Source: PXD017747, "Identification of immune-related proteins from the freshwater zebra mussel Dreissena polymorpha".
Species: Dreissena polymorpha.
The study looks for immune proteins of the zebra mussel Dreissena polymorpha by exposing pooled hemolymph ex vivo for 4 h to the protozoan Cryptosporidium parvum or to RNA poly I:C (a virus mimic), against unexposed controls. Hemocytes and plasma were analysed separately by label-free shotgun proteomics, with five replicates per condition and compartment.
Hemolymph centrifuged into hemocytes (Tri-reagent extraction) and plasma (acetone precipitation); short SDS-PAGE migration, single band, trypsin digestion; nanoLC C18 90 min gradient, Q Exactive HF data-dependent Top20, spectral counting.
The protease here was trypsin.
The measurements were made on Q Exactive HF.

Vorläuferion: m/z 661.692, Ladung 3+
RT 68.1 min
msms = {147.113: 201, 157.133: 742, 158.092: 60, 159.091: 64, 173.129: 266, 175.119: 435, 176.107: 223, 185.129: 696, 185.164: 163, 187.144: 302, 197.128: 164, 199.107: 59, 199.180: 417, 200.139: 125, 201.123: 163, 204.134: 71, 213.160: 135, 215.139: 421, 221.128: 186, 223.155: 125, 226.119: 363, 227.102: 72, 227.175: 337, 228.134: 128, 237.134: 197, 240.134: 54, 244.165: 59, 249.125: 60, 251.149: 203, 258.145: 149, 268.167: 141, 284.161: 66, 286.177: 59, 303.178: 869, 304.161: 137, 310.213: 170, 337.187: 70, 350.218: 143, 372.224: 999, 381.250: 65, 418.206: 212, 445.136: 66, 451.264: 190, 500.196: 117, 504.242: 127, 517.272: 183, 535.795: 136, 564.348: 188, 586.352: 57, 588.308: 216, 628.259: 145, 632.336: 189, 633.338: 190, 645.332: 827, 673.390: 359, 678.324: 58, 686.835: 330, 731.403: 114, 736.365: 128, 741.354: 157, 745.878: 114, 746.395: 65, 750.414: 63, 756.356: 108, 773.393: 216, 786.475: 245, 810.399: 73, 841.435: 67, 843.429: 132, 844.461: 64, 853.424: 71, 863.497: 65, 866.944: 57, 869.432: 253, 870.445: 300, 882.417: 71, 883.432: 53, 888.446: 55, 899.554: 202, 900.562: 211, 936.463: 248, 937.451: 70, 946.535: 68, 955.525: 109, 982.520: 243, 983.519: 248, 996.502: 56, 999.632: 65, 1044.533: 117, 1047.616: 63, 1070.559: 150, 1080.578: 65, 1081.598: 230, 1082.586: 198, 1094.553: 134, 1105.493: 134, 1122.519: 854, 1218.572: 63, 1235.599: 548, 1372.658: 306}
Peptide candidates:
1) LAITLVHLGEYQGAVDGAR	99%
Mods: none
Monoisotopic mass: 1982.0585 Da
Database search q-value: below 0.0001
Protein match: Clathrin heavy chain (DPMN_010657, A0A9D4N2J7)
Location: 529-547
Order not shown by the fragments: L1-A2, T4-L5, G9-E10, G17-A18
Peak annotations: 175.119 is y1, 303.178 is y3, 418.206 is y4, 517.272 is y5, 588.308 is y6, 645.332 is y7, 773.393 is y8, 936.463 is y9, 1122.519 is y11, 1235.599 is y12, 1372.658 is y13, 686.835 is y13^2, 736.365 is y14^2, 843.429 is y16^2, 185.129 is b2, 1047.616 is b10, 158.092 is y1-NH3, 756.356 is y8-NH3, 1105.493 is y11-NH3, 1218.572 is y12-NH3, 678.324 is y13-NH3^2, 381.250 is b4-H2O, 900.562 is b9-H2O, 157.133 is a2, 228.134 is internal-GAV, 268.167 is internal-AIT-H2O, 286.177 is internal-AIT, 350.218 is internal-LVH, 451.264 is internal-TLVH